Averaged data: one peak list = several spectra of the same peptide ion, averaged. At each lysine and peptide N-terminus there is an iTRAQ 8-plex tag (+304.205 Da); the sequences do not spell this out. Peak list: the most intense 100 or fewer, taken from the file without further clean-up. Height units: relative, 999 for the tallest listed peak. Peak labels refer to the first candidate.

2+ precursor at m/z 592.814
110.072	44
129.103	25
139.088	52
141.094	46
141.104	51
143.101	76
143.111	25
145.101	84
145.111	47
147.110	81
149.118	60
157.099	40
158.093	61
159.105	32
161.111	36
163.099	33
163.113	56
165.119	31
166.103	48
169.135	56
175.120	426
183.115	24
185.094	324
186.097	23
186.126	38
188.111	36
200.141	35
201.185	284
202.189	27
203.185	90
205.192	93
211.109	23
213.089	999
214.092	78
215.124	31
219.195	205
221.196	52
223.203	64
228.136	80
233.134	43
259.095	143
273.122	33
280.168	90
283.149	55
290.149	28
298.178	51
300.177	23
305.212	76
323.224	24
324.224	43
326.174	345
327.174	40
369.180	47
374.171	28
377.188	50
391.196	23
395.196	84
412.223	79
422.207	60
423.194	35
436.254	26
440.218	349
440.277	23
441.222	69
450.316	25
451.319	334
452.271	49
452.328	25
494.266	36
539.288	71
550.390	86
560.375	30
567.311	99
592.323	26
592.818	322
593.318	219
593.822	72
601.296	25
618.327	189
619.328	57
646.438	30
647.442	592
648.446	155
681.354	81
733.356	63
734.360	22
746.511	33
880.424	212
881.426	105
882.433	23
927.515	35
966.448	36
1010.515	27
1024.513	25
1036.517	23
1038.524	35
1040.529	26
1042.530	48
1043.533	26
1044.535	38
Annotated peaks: 175.12 is y1+ +R | 290.15 is y2+ +D | 391.20 is y3+ +T | 618.33 is y5+ +NL | 733.36 is y6+ +D | 567.31 is b2+ +FD | 681.35 is b3+ +N | 1010.52 is b6+ +LTD | 158.09 is y1-NH3+ | 273.12 is y2-NH3+ | 374.17 is y3-NH3+ | 601.30 is y5-NH3+ | 592.82 is p++ | 305.21 is whole tag | 593.32 is p++ isotope | 593.82 is p++ 2nd isotope | 619.33 is y5+ isotope | 734.36 is y6+ isotope
Top hit: FDNLTDR (0.90)
Mods: only the fixed ones | Formula: C44[13C]7H81N14[15N]O17 | Theoretical neutral mass: 1183.6140 Da | Bonds covered: 6 of 6 | Taxon: Escherichia coli

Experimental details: In terms of species, the sample is from Escherichia coli. Note that fragmentation was by HCD.